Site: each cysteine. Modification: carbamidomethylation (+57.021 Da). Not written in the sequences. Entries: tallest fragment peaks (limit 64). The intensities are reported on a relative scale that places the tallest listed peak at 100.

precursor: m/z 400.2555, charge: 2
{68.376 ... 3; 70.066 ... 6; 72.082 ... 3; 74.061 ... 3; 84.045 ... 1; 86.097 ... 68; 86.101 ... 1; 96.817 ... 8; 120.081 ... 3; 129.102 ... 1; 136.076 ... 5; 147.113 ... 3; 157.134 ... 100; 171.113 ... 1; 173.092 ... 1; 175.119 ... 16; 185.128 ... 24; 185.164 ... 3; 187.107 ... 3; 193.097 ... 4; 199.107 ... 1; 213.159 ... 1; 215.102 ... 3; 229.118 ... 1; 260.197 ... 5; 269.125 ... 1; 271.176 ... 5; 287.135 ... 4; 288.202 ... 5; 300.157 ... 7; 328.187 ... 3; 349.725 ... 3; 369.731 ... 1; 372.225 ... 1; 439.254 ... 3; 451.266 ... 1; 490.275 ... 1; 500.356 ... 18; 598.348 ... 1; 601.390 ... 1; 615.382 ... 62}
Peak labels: {"y1 +R": 175.12, "y2 +L": 288.20, "y4 +VI": 500.36, "y5 +D": 615.38, "b2 +AI": 185.13, "b3 +D": 300.16, "y2-NH3": 271.18, "a2": 157.13, "int VI-CO": 185.16, "int DV-CO": 187.11, "int VI": 213.16, "int DV": 215.10, "int ID": 229.12, "int IDV": 328.19, "immonium V": 72.08, "immonium L/I": 86.10}
Candidates, best first:
#1 AIDVILR [more likely than not]

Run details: Recorded for this sample: organism: Synechococcus; treatment: uninfected. Enzymatic digestion was performed using trypsin. Instrument = Q Exactive; fragmentation = HCD.